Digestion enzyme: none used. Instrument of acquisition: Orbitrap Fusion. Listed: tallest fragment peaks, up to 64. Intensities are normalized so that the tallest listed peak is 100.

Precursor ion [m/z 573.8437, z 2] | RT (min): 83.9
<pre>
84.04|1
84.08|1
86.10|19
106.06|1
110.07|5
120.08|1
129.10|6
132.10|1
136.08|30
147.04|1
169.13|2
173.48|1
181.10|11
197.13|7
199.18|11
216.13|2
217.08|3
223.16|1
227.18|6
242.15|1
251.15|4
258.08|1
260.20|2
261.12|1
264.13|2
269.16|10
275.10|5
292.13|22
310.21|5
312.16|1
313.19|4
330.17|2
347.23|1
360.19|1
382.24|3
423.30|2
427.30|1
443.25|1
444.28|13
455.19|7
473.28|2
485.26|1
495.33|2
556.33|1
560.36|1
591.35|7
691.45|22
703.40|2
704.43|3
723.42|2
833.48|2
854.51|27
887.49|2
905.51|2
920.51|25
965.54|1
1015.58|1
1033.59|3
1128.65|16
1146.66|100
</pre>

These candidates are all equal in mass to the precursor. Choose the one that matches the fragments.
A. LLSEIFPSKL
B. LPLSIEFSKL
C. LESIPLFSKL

Selected: A, LLSEIFPSKL.

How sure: confident, 99%
Fragment matches: 132.10 [y1] | 260.20 [y2] | 347.23 [y3] | 444.28 [y4] | 591.35 [y5] | 704.43 [y6] | 833.48 [y7] | 920.51 [y8] | 1033.59 [y9] | 227.18 [b2] | 443.25 [b4] | 556.33 [b5] | 703.40 [b6] | 887.49 [b8] | 1015.58 [b9] | 199.18 [a2] | 312.16 [internal LSE-H2O] | 313.19 [internal PSK] | 330.17 [internal LSE] | 84.04 [imm. E-H2O] | 84.08 [imm. K-NH3] | 86.10 [imm. L/I] | 120.08 [imm. F]
Apparently also in the isolation window: YQYPVIIHL, 2+, precursor 573.32. Ions: 269.16 [y2] | 292.13 [b2] | 382.24 [y3] | 455.19 [b3] | 495.33 [y4] | 691.45 [y6] | 854.51 [y7]